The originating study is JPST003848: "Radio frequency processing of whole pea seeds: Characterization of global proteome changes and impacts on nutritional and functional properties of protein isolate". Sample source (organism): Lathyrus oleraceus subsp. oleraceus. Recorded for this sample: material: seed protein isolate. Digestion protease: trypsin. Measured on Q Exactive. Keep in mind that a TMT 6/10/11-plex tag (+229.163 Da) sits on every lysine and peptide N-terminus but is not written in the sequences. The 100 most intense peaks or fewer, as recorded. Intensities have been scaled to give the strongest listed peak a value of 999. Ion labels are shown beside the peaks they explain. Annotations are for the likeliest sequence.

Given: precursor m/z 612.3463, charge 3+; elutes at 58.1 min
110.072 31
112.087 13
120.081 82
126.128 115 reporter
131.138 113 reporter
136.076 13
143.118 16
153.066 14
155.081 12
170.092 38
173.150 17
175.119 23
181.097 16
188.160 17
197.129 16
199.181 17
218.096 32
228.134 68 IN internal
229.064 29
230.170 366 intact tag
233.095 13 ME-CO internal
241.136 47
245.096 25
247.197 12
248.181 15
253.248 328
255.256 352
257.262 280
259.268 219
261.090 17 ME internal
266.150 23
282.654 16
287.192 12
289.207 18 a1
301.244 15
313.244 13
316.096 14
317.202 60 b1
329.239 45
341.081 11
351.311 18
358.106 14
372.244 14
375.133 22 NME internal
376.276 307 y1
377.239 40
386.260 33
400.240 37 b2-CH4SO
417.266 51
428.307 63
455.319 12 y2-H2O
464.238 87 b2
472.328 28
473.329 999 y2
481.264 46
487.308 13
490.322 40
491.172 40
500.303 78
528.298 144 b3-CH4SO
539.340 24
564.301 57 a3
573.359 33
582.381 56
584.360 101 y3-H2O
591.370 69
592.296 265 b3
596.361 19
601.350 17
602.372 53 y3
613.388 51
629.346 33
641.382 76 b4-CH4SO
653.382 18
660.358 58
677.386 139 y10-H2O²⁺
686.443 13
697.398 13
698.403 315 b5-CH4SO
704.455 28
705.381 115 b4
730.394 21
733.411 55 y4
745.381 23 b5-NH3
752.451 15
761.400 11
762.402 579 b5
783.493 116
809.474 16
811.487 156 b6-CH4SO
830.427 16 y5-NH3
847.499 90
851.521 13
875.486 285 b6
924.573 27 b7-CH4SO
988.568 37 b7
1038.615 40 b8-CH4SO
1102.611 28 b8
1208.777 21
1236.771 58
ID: SM[Oxidation]QIGLINMEPK (confidence 0.99)
Modifications: oxidation on M2 | Calculated monoisotopic mass: 1834.0098 Da | Taxon: Pisum sativum | Neutral mass: 1834.017 Da